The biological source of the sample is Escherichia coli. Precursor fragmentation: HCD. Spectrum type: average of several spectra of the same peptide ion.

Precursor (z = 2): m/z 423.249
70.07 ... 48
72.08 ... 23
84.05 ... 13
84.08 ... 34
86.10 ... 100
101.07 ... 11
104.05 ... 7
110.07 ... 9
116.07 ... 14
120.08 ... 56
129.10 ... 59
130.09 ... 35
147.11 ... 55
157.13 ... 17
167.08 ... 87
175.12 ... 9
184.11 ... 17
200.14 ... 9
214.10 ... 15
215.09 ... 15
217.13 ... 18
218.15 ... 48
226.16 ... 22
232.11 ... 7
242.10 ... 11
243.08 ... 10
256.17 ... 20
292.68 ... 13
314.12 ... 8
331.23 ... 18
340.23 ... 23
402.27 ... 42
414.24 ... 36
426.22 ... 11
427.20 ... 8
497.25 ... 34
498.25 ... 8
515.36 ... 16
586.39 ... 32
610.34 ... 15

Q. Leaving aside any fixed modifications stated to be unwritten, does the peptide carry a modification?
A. Modifications to report: none.

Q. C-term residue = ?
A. The residue is lysine (K).

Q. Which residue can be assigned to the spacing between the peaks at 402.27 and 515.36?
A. A difference of 113.09 is observed; it matches leucine or isoleucine (L/I), residue mass 113.08.

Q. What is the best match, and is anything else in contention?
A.
1) QMALALAK	0.99

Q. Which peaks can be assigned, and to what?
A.
* 84.05 = imm(Q-17)
* 84.08 = imm(K-17)
* 86.10 = imm(L/I)
* 101.07 = a1
* 104.05 = imm(M)
* 129.10 = y1-18
* 130.09 = y1-17
* 147.11 = y1
* 200.14 = y2-18
* 218.15 = y2
* 232.11 = a2
* 242.10 = b2-18
* 243.08 = b2-17
* 256.17 = ALA internal
* 314.12 = b3-17
* 331.23 = y3
* 402.27 = y4
* 414.24 = prec-18(2+)
* 426.22 = b4-18
* 427.20 = b4-17
* 497.25 = b5-18
* 498.25 = b5-18 13C
* 515.36 = y5
* 586.39 = y6
* 610.34 = b6-18

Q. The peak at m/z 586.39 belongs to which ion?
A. At m/z 586.39: y6, corresponding to the last 6 residues (ALALAK), charge 1+.